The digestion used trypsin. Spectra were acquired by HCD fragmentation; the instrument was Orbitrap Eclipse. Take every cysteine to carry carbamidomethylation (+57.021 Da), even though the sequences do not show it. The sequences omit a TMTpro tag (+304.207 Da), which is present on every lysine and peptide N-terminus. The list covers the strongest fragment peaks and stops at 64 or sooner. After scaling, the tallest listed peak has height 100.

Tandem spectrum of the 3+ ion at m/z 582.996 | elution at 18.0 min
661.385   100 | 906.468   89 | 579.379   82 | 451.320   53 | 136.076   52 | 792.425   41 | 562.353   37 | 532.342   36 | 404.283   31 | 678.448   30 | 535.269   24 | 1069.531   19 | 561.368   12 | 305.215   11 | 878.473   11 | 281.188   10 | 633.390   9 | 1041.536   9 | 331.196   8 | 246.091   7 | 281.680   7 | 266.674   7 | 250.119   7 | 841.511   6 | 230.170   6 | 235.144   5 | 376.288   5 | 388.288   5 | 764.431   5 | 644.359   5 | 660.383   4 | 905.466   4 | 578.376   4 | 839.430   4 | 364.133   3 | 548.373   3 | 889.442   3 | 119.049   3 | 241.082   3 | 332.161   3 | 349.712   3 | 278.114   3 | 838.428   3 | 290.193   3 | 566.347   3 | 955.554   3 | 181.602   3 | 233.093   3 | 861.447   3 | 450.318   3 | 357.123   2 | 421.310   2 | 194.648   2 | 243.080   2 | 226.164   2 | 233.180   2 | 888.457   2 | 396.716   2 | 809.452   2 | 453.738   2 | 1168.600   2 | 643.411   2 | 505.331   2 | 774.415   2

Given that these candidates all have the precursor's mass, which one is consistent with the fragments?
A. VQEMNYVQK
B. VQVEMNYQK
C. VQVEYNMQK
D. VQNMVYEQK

A
Matched ions (b and y): 14 for A, 7 for B, 7 for C and 7 for D.

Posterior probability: 99%
Fragment annotation: immonium Y = 136.076, y1(2+) = 226.164, internal-MN = 246.091, internal-NY-CO = 250.119, internal-NY = 278.114, y2-NH3(2+) = 281.680, y2(2+) = 290.193, whole tag = 305.215, a1 = 376.288, b1 = 404.283, y1 = 451.320, b2 = 532.342, y2-H2O = 561.368, y2-NH3 = 562.353, y2 = 579.379, a3 = 633.390, b3-NH3 = 644.359, b3 = 661.385, y3 = 678.448, a4 = 764.431, b4-H2O = 774.415, b4 = 792.425, y4 = 841.511, a5 = 878.473, b5-H2O = 888.457, b5-NH3 = 889.442, b5 = 906.468, y5 = 955.554, a6 = 1041.536, b6 = 1069.531, b7 = 1168.600